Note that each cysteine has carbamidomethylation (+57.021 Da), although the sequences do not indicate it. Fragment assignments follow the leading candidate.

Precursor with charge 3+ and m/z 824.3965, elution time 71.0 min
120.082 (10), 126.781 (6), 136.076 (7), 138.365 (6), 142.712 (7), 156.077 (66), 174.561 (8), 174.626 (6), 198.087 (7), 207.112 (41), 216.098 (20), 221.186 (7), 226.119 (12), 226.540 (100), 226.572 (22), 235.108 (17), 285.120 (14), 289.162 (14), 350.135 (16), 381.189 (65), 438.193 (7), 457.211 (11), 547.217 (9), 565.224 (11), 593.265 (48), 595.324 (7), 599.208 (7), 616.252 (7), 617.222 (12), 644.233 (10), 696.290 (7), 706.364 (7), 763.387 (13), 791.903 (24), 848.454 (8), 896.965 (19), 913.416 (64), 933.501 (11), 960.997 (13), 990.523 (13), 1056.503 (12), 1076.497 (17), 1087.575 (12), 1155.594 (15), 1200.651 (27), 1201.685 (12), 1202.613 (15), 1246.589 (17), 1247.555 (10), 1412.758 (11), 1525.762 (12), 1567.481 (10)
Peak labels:
mz,ion
156.077,y_1
381.189,y_3
593.265,y_5
706.364,y_6
1056.503,y_10
1155.594,y_11
1525.762,y_14
763.387,y_14^2
791.903,y_15^2
896.965,y_17^2
235.108,b_2
350.135,b_3
565.224,b_5
547.217,b_5-18
207.112,a_2
198.087,internal NT-18
216.098,internal NT
226.119,internal PQ
120.082,immonium F
Proposed peptide: SFDNTNPLGPCIVAAHAIPDPQH (very high, 99%)
Chemical formula: C108H163N31O34S | Theoretical neutral mass: 2470.1699 Da | Cleavages seen: 12 of 22 | Peptide ends: one end was not made by the enzyme | Order not fixed by the main ion series: S1-F2, N4-T5, P7-L8, P10-I12, A14-A17, P19-D20, P21-Q22

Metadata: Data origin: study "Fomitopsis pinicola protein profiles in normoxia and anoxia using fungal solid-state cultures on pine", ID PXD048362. The material is from Fomitopsis pinicola. The proteins underwent trypsin digestion. The instrument in this experiment was Orbitrap Exploris 480.